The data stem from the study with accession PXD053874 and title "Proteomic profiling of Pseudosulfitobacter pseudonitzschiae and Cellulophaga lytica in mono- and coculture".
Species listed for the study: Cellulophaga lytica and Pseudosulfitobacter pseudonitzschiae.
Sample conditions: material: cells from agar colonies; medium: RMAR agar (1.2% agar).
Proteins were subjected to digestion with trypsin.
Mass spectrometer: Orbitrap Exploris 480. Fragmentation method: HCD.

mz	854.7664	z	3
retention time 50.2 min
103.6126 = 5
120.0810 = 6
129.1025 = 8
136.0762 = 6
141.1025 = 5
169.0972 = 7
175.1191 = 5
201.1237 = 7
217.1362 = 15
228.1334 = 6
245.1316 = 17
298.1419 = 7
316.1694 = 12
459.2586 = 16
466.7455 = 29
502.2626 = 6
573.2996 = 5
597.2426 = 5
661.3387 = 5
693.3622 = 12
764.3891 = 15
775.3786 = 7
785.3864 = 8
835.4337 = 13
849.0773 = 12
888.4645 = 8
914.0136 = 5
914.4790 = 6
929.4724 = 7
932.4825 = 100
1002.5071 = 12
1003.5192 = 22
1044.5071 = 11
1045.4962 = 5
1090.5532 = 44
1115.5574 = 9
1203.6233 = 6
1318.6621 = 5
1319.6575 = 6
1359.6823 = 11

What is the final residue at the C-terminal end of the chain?
The residue is arginine (R).

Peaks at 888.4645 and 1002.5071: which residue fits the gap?
The difference is 114.0426, which corresponds to asparagine (N), residue mass 114.0429.

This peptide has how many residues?
Number of residues: 24.

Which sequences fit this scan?
MIAPTFGGINLEDISAPAAFEIER
P(correct): 0.90

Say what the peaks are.
- 120.08: immonium F
- 141.10: AP-CO internal
- 169.10: AP internal
- 175.12: y1
- 201.12: IS internal
- 217.14: a2
- 228.13: IN internal
- 245.13: b2
- 316.17: b3
- 466.75: y8^2
- 502.26: y9^2
- 573.30: PTFGGI internal
- 661.34: b6
- 693.36: y5
- 764.39: y6
- 775.38: b8
- 835.43: y7
- 888.46: b9
- 914.48: y8-H2O
- 932.48: y8
- 1002.51: b10
- 1003.52: y9
- 1090.55: y10
- 1115.56: y21-NH3^2
- 1318.66: y12
- 1319.66: y12 13C

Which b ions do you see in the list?
b2, b3, b6, b8, b9 and b10.

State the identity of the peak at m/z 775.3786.
It is b8 at m/z 775.3786: the first 8 residues (MIAPTFGG), charge 1+.

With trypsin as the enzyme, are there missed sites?
No missed sites.

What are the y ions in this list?
y1, y5, y6, y7, y8, y9, y10 and y12.